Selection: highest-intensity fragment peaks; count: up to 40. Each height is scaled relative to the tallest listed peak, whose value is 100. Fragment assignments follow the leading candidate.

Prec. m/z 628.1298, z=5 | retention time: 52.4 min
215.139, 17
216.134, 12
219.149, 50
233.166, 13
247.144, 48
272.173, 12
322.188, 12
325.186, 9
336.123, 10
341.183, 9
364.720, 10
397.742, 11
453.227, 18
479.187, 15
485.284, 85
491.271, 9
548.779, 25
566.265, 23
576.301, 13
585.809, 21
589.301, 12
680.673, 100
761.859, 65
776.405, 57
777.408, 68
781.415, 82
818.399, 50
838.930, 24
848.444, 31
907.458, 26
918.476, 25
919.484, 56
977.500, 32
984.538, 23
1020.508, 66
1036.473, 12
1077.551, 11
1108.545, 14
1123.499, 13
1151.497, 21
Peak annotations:
y(12)++: 781.415
y(13)++: 838.930
y(14)++: 907.458
y(16)++: 1020.508
y(16)+++: 680.673
b(9): 984.538
y(6)-NH3: 848.444
int(PEHD): 479.187
Possible identities:
1. ISKEQGLEVLPEHDPIRDQSWYVNRK, 60%
Precursor neutral mass: 3135.613 Da

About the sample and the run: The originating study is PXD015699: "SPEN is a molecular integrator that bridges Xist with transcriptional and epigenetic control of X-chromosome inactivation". The sample was obtained from Mus musculus. Recorded for this sample: material: nuclear extract; extract: GFP-trap immunoprecipitate. The protease here was trypsin. The instrument in this experiment was Q Exactive HF-X; ions were fragmented by HCD.